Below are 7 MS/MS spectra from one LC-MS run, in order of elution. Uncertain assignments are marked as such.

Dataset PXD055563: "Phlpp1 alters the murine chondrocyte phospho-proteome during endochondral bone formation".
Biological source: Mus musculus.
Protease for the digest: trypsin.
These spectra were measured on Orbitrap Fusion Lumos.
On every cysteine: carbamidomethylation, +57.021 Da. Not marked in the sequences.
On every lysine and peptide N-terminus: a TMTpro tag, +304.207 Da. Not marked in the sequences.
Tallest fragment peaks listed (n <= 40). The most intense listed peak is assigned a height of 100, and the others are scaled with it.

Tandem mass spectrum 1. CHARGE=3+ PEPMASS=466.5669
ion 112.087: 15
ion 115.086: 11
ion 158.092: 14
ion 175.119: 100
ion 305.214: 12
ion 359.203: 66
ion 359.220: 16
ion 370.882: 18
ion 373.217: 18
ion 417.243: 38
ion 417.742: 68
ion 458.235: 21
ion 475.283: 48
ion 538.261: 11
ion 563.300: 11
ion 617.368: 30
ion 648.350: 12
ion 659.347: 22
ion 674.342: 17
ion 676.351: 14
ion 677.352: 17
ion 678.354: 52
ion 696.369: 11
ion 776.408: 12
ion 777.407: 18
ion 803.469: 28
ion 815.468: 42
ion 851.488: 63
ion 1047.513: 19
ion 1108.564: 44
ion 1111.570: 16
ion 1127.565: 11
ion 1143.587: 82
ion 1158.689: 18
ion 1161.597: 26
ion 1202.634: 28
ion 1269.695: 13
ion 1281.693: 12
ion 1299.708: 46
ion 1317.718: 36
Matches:
- RSS(+79.97)QPPADR - 55%
- RS(+79.97)SQPPADR - 45%
Assignments for the leading candidate:
ion 112.087: 15 imm R-NH3
ion 115.086: 11 ?
ion 158.092: 14 y1-NH3
ion 175.119: 100 y1
ion 305.214: 12 whole tag
ion 359.203: 66 ?
ion 359.220: 16 ?
ion 370.882: 18 ?
ion 373.217: 18 b4-H3PO4^2+
ion 417.243: 38 ?
ion 417.742: 68 ?
ion 458.235: 21 y4
ion 475.283: 48 ?
ion 538.261: 11 y5-NH3
ion 563.300: 11 b8-H3PO4^2+
ion 617.368: 30 b3-H3PO4
ion 648.350: 12 ?
ion 659.347: 22 ?
ion 674.342: 17 ?
ion 676.351: 14 ?
ion 677.352: 17 ?
ion 678.354: 52 ?
ion 696.369: 11 ?
ion 776.408: 12 ?
ion 777.407: 18 ?
ion 803.469: 28 ?
ion 815.468: 42 ?
ion 851.488: 63 ?
ion 1047.513: 19 ?
ion 1108.564: 44 b7
ion 1111.570: 16 ?
ion 1127.565: 11 ?
ion 1143.587: 82 ?
ion 1158.689: 18 ?
ion 1161.597: 26 ?
ion 1202.634: 28 ?
ion 1269.695: 13 ?
ion 1281.693: 12 ?
ion 1299.708: 46 ?
ion 1317.718: 36 ?

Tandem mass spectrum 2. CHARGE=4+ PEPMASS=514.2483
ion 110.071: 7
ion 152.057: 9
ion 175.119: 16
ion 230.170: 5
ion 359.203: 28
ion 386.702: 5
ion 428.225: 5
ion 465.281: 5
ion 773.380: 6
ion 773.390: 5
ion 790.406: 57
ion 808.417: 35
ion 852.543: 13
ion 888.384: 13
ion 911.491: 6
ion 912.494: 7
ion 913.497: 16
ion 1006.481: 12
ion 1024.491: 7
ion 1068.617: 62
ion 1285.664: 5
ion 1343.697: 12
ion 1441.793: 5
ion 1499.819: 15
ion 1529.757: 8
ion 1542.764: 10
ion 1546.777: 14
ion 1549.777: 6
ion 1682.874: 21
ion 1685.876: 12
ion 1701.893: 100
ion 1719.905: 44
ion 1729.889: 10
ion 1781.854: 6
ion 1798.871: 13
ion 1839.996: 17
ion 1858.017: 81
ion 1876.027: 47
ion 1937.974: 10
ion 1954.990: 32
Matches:
- KDTDHS(+79.97)RS(+79.97)PSR - 75%
- KDT(+79.97)DHSRS(+79.97)PSR - 20%
Assignments for the leading candidate:
ion 110.071: 7 imm H
ion 152.057: 9 ?
ion 175.119: 16 y1
ion 230.170: 5 ?
ion 359.203: 28 y3
ion 386.702: 5 ?
ion 428.225: 5 y4-H3PO4
ion 465.281: 5 ?
ion 773.380: 6 ?
ion 773.390: 5 ?
ion 790.406: 57 ?
ion 808.417: 35 ?
ion 852.543: 13 b2
ion 888.384: 13 y7-H3PO4
ion 911.491: 6 ?
ion 912.494: 7 ?
ion 913.497: 16 ?
ion 1006.481: 12 ?
ion 1024.491: 7 ?
ion 1068.617: 62 b4
ion 1285.664: 5 ?
ion 1343.697: 12 ?
ion 1441.793: 5 ?
ion 1499.819: 15 ?
ion 1529.757: 8 ?
ion 1542.764: 10 ?
ion 1546.777: 14 ?
ion 1549.777: 6 ?
ion 1682.874: 21 ?
ion 1685.876: 12 ?
ion 1701.893: 100 ?
ion 1719.905: 44 ?
ion 1729.889: 10 ?
ion 1781.854: 6 b10-H3PO4
ion 1798.871: 13 ?
ion 1839.996: 17 ?
ion 1858.017: 81 ?
ion 1876.027: 47 ?
ion 1937.974: 10 ?
ion 1954.990: 32 ?

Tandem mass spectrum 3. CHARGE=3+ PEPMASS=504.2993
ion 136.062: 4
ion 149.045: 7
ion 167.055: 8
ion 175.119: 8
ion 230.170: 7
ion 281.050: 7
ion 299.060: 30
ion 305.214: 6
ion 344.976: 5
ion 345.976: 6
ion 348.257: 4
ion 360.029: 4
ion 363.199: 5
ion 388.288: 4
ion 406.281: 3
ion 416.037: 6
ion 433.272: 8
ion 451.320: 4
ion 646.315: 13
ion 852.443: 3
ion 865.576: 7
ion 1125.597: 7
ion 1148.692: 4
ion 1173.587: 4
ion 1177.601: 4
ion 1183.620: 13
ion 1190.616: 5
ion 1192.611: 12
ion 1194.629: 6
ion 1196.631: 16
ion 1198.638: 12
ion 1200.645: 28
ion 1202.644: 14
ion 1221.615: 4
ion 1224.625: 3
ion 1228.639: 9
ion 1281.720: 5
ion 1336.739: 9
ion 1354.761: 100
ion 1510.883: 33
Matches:
- QKPGETSR - 90%
Precursor mass error: +0.0 ppm
Backbone bonds with an ion: 4 of 7
Assignments:
ion 136.062: 4 ?
ion 149.045: 7 ?
ion 167.055: 8 ?
ion 175.119: 8 y1
ion 230.170: 7 ?
ion 281.050: 7 ?
ion 299.060: 30 ?
ion 305.214: 6 whole tag
ion 344.976: 5 ?
ion 345.976: 6 ?
ion 348.257: 4 ?
ion 360.029: 4 ?
ion 363.199: 5 y3
ion 388.288: 4 ?
ion 406.281: 3 ?
ion 416.037: 6 ?
ion 433.272: 8 b1
ion 451.320: 4 ?
ion 646.315: 13 y6
ion 852.443: 3 ?
ion 865.576: 7 b2
ion 1125.597: 7 ?
ion 1148.692: 4 b5
ion 1173.587: 4 ?
ion 1177.601: 4 ?
ion 1183.620: 13 ?
ion 1190.616: 5 ?
ion 1192.611: 12 ?
ion 1194.629: 6 ?
ion 1196.631: 16 ?
ion 1198.638: 12 ?
ion 1200.645: 28 ?
ion 1202.644: 14 ?
ion 1221.615: 4 ?
ion 1224.625: 3 ?
ion 1228.639: 9 ?
ion 1281.720: 5 ?
ion 1336.739: 9 ?
ion 1354.761: 100 ?
ion 1510.883: 33 prec

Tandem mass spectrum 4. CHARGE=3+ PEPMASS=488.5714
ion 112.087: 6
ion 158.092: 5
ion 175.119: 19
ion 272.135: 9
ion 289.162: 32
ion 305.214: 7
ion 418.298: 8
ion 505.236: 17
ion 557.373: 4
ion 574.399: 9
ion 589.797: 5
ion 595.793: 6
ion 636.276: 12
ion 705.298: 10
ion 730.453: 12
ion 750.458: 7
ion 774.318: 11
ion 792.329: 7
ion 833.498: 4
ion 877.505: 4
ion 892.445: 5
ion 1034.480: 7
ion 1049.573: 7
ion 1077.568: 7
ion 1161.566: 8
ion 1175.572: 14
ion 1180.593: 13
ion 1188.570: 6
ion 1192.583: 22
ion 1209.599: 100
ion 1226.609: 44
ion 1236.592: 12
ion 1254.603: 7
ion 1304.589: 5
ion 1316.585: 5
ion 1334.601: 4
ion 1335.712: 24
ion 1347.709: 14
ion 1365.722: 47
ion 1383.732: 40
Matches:
- LRSS(+79.97)MSENR - 85%
- LRS(+79.97)SMSENR - 15%
Precursor mass error: -0.0 ppm
Backbone bonds with an ion: 6 of 8
Assignments for the leading candidate:
ion 112.087: 6 imm R-NH3
ion 158.092: 5 y1-NH3
ion 175.119: 19 y1
ion 272.135: 9 y2-NH3
ion 289.162: 32 y2
ion 305.214: 7 whole tag
ion 418.298: 8 b1
ion 505.236: 17 y4
ion 557.373: 4 b2-NH3
ion 574.399: 9 b2
ion 589.797: 5 ?
ion 595.793: 6 ?
ion 636.276: 12 y5
ion 705.298: 10 y6-H3PO4
ion 730.453: 12 b4-H3PO4
ion 750.458: 7 ?
ion 774.318: 11 ?
ion 792.329: 7 y7-H3PO4
ion 833.498: 4 ?
ion 877.505: 4 ?
ion 892.445: 5 ?
ion 1034.480: 7 ?
ion 1049.573: 7 ?
ion 1077.568: 7 b7-H3PO4
ion 1161.566: 8 ?
ion 1175.572: 14 ?
ion 1180.593: 13 ?
ion 1188.570: 6 ?
ion 1192.583: 22 ?
ion 1209.599: 100 ?
ion 1226.609: 44 ?
ion 1236.592: 12 ?
ion 1254.603: 7 ?
ion 1304.589: 5 ?
ion 1316.585: 5 ?
ion 1334.601: 4 ?
ion 1335.712: 24 ?
ion 1347.709: 14 ?
ion 1365.722: 47 ?
ion 1383.732: 40 ?

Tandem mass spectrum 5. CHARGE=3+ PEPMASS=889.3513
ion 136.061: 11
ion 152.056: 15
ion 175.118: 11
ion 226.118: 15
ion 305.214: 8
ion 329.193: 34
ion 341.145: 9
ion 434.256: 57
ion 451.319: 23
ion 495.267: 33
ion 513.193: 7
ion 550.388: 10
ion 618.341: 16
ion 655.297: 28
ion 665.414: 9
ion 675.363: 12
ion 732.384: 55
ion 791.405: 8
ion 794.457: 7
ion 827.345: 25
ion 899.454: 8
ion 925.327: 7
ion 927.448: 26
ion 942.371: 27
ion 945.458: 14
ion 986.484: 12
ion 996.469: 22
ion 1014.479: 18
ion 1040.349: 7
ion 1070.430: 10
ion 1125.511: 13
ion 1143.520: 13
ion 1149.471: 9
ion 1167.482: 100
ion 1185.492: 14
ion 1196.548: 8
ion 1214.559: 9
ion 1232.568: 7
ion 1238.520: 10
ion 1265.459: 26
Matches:
- EPSGGS(+79.97)SGSEAAPQDGDCPS(+79.97)PGR - 50%
- EPSGGSS(+79.97)GSEAAPQDGDCPS(+79.97)PGR - 35%
- EPSGGSSGS(+79.97)EAAPQDGDCPS(+79.97)PGR - 15%
Assignments for the leading candidate:
ion 136.061: 11 ?
ion 152.056: 15 ?
ion 175.118: 11 y1
ion 226.118: 15 int(PQ)
ion 305.214: 8 whole tag
ion 329.193: 34 y3
ion 341.145: 9 int(PQD)
ion 434.256: 57 b1
ion 451.319: 23 ?
ion 495.267: 33 y5-H3PO4
ion 513.193: 7 int(PQDGD)
ion 550.388: 10 ?
ion 618.341: 16 b3
ion 655.297: 28 y6-H3PO4
ion 665.414: 9 ?
ion 675.363: 12 b4
ion 732.384: 55 b5
ion 791.405: 8 ?
ion 794.457: 7 ?
ion 827.345: 25 y8-H3PO4
ion 899.454: 8 ?
ion 925.327: 7 y8
ion 927.448: 26 ?
ion 942.371: 27 y9-H3PO4
ion 945.458: 14 b8-H3PO4
ion 986.484: 12 ?
ion 996.469: 22 ?
ion 1014.479: 18 ?
ion 1040.349: 7 y9
ion 1070.430: 10 y10-H3PO4
ion 1125.511: 13 ?
ion 1143.520: 13 ?
ion 1149.471: 9 ?
ion 1167.482: 100 y11-H3PO4
ion 1185.492: 14 ?
ion 1196.548: 8 ?
ion 1214.559: 9 ?
ion 1232.568: 7 b11-H3PO4
ion 1238.520: 10 y12-H3PO4
ion 1265.459: 26 y11

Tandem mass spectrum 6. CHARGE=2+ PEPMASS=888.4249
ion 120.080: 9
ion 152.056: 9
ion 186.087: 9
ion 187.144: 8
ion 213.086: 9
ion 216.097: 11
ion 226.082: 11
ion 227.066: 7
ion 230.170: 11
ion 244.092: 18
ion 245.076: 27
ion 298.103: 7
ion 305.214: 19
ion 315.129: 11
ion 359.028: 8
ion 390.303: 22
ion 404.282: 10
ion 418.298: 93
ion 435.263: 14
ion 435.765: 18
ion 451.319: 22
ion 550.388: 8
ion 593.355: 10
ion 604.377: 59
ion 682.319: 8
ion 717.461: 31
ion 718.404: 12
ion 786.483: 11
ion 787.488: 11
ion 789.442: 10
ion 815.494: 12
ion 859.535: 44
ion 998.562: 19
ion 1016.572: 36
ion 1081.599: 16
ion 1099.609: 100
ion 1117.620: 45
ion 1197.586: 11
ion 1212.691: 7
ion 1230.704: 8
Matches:
- IWLS(+79.97)TETLANED - 65%
- IWLST(+79.97)ETLANED - 35%
Assignments for the leading candidate:
ion 120.080: 9 ?
ion 152.056: 9 ?
ion 186.087: 9 int(AN)
ion 187.144: 8 ?
ion 213.086: 9 ?
ion 216.097: 11 int(NE-CO)
ion 226.082: 11 int(NE-H2O)
ion 227.066: 7 ?
ion 230.170: 11 ?
ion 244.092: 18 int(NE)
ion 245.076: 27 y2-H2O
ion 298.103: 7 ?
ion 305.214: 19 whole tag
ion 315.129: 11 int(ANE)
ion 359.028: 8 ?
ion 390.303: 22 a1
ion 404.282: 10 ?
ion 418.298: 93 b1
ion 435.263: 14 ?
ion 435.765: 18 ?
ion 451.319: 22 ?
ion 550.388: 8 ?
ion 593.355: 10 ?
ion 604.377: 59 b2
ion 682.319: 8 ?
ion 717.461: 31 b3
ion 718.404: 12 ?
ion 786.483: 11 b4-H3PO4
ion 787.488: 11 b4-H3PO4 iso1
ion 789.442: 10 ?
ion 815.494: 12 ?
ion 859.535: 44 ?
ion 998.562: 19 ?
ion 1016.572: 36 b6-H3PO4
ion 1081.599: 16 ?
ion 1099.609: 100 ?
ion 1117.620: 45 b7-H3PO4
ion 1197.586: 11 b7-H2O
ion 1212.691: 7 ?
ion 1230.704: 8 b8-H3PO4

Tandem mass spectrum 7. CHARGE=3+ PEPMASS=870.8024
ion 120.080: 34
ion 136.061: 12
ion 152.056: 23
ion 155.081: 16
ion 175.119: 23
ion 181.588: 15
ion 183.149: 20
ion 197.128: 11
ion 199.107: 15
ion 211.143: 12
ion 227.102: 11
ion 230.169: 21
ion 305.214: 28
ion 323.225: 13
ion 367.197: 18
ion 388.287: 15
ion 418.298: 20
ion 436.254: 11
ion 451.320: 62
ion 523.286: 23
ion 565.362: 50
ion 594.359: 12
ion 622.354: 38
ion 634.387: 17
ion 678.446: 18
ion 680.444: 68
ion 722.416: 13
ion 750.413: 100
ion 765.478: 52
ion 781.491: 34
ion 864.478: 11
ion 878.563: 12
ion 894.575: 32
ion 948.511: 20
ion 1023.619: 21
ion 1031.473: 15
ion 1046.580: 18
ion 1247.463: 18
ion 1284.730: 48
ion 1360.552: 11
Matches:
- LS(+79.97)FTESLTGDSPLLSLNK - 70%
- LSFT(+79.97)ESLTGDSPLLSLNK - 20%
Assignments for the leading candidate:
ion 120.080: 34 imm F
ion 136.061: 12 ?
ion 152.056: 23 ?
ion 155.081: 16 ?
ion 175.119: 23 ?
ion 181.588: 15 ?
ion 183.149: 20 ?
ion 197.128: 11 ?
ion 199.107: 15 ?
ion 211.143: 12 ?
ion 227.102: 11 ?
ion 230.169: 21 ?
ion 305.214: 28 whole tag
ion 323.225: 13 ?
ion 367.197: 18 ?
ion 388.287: 15 ?
ion 418.298: 20 b1
ion 436.254: 11 ?
ion 451.320: 62 y1
ion 523.286: 23 ?
ion 565.362: 50 y2
ion 594.359: 12 ?
ion 622.354: 38 ?
ion 634.387: 17 b3-H3PO4
ion 678.446: 18 y3
ion 680.444: 68 ?
ion 722.416: 13 ?
ion 750.413: 100 ?
ion 765.478: 52 y4
ion 781.491: 34 ?
ion 864.478: 11 b5-H3PO4
ion 878.563: 12 y5
ion 894.575: 32 ?
ion 948.511: 20 ?
ion 1023.619: 21 ?
ion 1031.473: 15 b6-H2O
ion 1046.580: 18 ?
ion 1247.463: 18 ?
ion 1284.730: 48 ?
ion 1360.552: 11 ?